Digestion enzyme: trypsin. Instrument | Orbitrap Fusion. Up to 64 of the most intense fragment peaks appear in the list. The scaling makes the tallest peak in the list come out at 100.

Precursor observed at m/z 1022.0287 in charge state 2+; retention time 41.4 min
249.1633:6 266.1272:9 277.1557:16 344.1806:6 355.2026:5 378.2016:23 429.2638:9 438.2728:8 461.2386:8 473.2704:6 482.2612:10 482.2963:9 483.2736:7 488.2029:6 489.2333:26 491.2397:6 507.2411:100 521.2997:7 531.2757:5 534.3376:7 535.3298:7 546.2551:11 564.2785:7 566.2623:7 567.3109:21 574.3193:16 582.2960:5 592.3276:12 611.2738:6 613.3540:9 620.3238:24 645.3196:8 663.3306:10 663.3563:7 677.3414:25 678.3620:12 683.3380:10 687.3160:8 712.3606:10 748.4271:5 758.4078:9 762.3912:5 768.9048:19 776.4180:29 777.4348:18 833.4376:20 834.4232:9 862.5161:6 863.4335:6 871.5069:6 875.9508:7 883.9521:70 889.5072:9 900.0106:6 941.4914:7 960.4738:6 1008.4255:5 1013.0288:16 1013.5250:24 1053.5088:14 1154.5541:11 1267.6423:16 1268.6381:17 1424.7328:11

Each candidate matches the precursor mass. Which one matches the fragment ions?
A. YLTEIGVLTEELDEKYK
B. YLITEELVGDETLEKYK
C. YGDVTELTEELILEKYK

Answer: A

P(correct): 99%
Labelled peaks: 249.1633 (a2); 277.1557 (b2); 344.1806 (LTE internal); 378.2016 (b3); 438.2728 (y3); 489.2333 (b4-H2O); 507.2411 (b4); 567.3109 (y4); 620.3238 (b5); 677.3414 (b6); 712.3606 (y12^2); 748.4271 (a7); 758.4078 (b7-H2O); 768.9048 (y13^2); 776.4180 (b7); 833.4376 (y14^2); 871.5069 (b8-H2O); 883.9521 (y15^2); 889.5072 (b8); 1013.0288 (p-H2O^2); 1013.5250 (p-NH3^2); 1053.5088 (y8); 1154.5541 (y9); 1267.6423 (y10); 1268.6381 (y10 13C)